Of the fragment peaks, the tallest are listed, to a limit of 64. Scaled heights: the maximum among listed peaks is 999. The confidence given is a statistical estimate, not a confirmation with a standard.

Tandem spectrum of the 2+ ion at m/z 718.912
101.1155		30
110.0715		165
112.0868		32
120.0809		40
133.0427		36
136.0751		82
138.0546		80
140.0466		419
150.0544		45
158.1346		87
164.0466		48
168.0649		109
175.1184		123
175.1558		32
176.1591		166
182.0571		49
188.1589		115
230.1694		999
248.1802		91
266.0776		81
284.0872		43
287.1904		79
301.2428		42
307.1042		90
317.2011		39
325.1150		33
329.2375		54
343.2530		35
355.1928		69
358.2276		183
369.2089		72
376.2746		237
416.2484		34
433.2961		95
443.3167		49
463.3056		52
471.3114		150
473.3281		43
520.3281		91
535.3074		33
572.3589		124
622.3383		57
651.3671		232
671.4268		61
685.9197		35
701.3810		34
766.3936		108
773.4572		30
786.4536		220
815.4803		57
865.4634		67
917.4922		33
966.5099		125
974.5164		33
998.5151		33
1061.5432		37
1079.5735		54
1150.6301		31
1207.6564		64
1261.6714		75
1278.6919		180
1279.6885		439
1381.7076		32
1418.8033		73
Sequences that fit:
  (tmt)-GAITVDMGSK(tmt), probability 0.99
PTMs: a TMT 6/10/11-plex tag on the N-terminus and a TMT 6/10/11-plex tag on K10 | Elemental formula: C56[13C]8H111N13[15N]2O19S | Theoretical neutral mass: 1435.8110 Da | Explained intensity: 44% | Bonds covered: 9 of 9 | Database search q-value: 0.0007 | Protein match: Solute carrier family 12 member 8 (NEMVEDRAFT_v1g89298, A7RQ45) | Protein's organism: Nematostella vectensis | Observed mass: 1435.809 Da | Order not shown by the fragments: none
Fragment matches:
101.1155		30 [none]
110.0715		165 [none]
112.0868		32 [none]
120.0809		40 [none]
133.0427		36 [none]
136.0751		82 [none]
138.0546		80 [none]
140.0466		419 [none]
150.0544		45 [none]
158.1346		87 [none]
164.0466		48 [none]
168.0649		109 [none]
175.1184		123 [none]
175.1558		32 [none]
176.1591		166 [none]
182.0571		49 [none]
188.1589		115 [none]
230.1694		999 [intact tag]
248.1802		91 [none]
266.0776		81 [none]
284.0872		43 [none]
287.1904		79 [b1]
301.2428		42 [none]
307.1042		90 [none]
317.2011		39 [none]
325.1150		33 [none]
329.2375		54 [none]
343.2530		35 [none]
355.1928		69 [none]
358.2276		183 [b2]
369.2089		72 [none]
376.2746		237 [y1]
416.2484		34 [none]
433.2961		95 [none]
443.3167		49 [a3]
463.3056		52 [y2]
471.3114		150 [b3]
473.3281		43 [none]
520.3281		91 [y3]
535.3074		33 [none]
572.3589		124 [b4]
622.3383		57 [none]
651.3671		232 [y4]
671.4268		61 [b5]
685.9197		35 [none]
701.3810		34 [none]
766.3936		108 [y5]
773.4572		30 [none]
786.4536		220 [b6]
815.4803		57 [none]
865.4634		67 [y6]
917.4922		33 [b7]
966.5099		125 [y7]
974.5164		33 [b8]
998.5151		33 [none]
1061.5432		37 [b9]
1079.5735		54 [none]
1150.6301		31 [y9]
1207.6564		64 [none]
1261.6714		75 [none]
1278.6919		180 [none]
1279.6885		439 [none]
1381.7076		32 [none]
1418.8033		73 [none]

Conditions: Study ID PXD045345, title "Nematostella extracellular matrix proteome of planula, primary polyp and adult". Sample organism: Nematostella vectensis. The sample: material: decellularized mesoglea (extracellular matrix). Protease used: trypsin. Data were collected on Q Exactive.